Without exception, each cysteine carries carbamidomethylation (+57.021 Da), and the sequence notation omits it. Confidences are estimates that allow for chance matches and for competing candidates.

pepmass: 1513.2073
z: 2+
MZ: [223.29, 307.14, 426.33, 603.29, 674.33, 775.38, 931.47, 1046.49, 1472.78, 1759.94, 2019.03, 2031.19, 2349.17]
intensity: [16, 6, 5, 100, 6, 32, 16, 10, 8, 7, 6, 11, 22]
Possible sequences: {"NVNDSM(ox)PAYCVSQALSLLDGVTAPAQCK": "highly likely, 90%"}
Calculated mass: 3024.3991 Da
Mass error: +0.3 ppm
Cleavages seen: 8 of 27
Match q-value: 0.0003
Protein match: UDP-N-acetyl-D-mannosamine dehydrogenase (NVIE_027330, A0A060HPE7)
Protein's organism: Nitrososphaera viennensis
Observed mass: 3024.400 Da
Marked peaks:
| m/z | ion |
|---|---|
| 307.14 | y2 |
| 603.29 | y5 |
| 674.33 | y6 |
| 775.38 | y7 |
| 931.47 | y9 |
| 1046.49 | y10 |
| 1472.78 | y14 |
| 2349.17 | y22 |

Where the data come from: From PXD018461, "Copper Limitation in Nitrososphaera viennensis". Sample from Nitrososphaera viennensis EN76. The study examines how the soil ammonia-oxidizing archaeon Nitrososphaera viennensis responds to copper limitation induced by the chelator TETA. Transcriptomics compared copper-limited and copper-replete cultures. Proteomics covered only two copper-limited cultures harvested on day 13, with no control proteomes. Sample conditions: strain: EN76; material: cells; treatment: copper limitation (TETA chelator); time: 13 days; extract: TRIzol protein extract. Proteins were digested with trypsin. Instrument of acquisition: Q Exactive Plus. Fragment peaks have been charge-reduced to 1+ wherever their charge could be determined.